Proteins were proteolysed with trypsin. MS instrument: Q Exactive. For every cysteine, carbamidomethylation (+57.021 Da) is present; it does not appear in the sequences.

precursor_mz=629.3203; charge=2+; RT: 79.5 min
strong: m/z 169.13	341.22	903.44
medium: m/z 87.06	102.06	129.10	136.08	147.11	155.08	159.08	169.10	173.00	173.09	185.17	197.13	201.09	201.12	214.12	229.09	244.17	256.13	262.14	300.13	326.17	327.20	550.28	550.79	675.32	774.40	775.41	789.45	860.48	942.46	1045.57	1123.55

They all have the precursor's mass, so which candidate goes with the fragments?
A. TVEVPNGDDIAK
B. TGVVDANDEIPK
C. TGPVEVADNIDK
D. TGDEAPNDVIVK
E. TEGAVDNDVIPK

C, sequence TGPVEVADNIDK.

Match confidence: firm
Peak annotations:
ion	m/z
y8	903.44
y10(2+) 13C	550.79
y6	675.32
y7	774.40
y1-H2O	129.10
y10(2+)	550.28
y1	147.11
internal PVE	326.17
y2	262.14
E immonium	102.06
b3	256.13
N immonium	87.06
b2	159.08